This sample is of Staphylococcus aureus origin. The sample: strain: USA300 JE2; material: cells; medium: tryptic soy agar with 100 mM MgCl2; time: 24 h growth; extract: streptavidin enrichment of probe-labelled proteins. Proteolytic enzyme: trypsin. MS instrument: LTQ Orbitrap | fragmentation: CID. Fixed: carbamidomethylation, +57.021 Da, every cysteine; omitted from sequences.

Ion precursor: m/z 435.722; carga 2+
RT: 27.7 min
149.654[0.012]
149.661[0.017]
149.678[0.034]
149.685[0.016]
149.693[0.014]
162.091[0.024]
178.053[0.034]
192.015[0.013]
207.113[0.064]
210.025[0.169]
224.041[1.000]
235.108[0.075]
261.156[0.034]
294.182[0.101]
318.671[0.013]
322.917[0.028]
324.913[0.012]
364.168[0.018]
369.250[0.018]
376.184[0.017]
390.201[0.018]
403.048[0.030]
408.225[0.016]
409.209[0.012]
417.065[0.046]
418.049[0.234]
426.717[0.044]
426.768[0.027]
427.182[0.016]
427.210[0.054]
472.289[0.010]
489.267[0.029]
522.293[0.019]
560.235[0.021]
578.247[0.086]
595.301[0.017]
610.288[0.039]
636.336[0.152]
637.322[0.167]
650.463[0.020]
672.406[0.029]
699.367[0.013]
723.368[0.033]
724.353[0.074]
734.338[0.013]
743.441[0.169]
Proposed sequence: FSFIDNK
Conf.: 99%
Also possible: -
Mods: none
Monoisotopic mass: 869.4283 Da
Intensity explained: 18%
Cleavages seen: 5 of 6
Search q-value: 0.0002
Measured neutral mass: 869.429 Da
Order taken from the database: N6-K7
Fragment matches:
y5 636.336
b2 235.108
a2 207.113
p-NH3++ 427.210
p-H2O++ 426.717
b5 610.288
y2 261.156
y6 723.368
y4 489.267
b3-H2O 364.168
y3 376.184
y5++ 318.671